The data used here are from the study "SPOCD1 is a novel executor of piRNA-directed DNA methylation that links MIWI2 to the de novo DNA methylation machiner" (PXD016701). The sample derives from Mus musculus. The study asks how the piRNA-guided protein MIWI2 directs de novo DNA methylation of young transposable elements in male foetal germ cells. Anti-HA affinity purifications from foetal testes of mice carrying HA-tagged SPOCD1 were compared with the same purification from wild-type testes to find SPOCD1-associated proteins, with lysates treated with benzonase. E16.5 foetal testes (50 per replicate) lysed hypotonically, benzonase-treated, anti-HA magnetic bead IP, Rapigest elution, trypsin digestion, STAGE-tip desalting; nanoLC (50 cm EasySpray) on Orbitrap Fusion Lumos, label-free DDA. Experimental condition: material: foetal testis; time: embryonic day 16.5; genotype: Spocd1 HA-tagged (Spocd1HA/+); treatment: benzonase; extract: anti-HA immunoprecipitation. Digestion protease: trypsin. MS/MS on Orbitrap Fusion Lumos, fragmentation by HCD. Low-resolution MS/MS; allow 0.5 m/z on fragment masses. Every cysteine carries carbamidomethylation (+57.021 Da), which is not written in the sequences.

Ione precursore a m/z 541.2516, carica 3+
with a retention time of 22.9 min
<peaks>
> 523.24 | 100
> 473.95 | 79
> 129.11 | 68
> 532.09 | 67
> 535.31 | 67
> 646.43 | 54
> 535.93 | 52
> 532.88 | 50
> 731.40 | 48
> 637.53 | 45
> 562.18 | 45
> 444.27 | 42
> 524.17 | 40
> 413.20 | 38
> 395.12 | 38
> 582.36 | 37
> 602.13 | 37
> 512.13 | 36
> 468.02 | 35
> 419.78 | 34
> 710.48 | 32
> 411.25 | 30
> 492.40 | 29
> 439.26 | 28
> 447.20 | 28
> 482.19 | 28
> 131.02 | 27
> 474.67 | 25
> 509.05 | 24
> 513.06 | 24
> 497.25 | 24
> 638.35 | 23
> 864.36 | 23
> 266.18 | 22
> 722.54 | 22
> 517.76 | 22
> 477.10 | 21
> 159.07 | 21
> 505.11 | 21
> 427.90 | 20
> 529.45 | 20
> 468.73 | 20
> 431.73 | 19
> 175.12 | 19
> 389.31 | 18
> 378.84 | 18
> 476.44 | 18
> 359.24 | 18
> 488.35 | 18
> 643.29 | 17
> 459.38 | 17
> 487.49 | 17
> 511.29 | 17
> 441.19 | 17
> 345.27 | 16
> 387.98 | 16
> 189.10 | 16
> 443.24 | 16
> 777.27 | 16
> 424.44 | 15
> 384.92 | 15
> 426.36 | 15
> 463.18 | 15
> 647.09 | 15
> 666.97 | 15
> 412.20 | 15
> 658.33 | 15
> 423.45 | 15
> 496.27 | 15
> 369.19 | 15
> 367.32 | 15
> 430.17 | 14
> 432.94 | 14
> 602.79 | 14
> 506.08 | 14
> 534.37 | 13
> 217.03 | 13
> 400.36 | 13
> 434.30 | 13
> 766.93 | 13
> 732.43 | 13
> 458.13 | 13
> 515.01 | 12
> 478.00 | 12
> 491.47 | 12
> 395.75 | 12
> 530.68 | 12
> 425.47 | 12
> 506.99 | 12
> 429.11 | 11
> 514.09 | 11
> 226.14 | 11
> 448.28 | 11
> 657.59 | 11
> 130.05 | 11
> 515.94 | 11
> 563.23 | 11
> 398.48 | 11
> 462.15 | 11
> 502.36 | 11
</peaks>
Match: SDKQEEQSKDANSR
Conf.: 99%
Could also be: nothing close
Modified residues: none
Chemical formula: C62H104N22O29
Calculated mass: 1620.7340 Da
Error: -0.6 ppm
Bond coverage: 8 of 13
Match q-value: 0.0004
Observed mass: 1620.733 Da
Annotation: y1+ 175.12 | y4+ 447.20 | y5+ 562.18 | y7+ 777.27 | y7++ 389.31 | y9++ 517.76 | y10++ 582.36 | y11++ 646.43 | y12++ 710.48 | y12+++ 473.95 | b7++ 423.45 | precursor-H2O+++ 535.31 | y4+ isotope 448.28 | y5+ isotope 563.23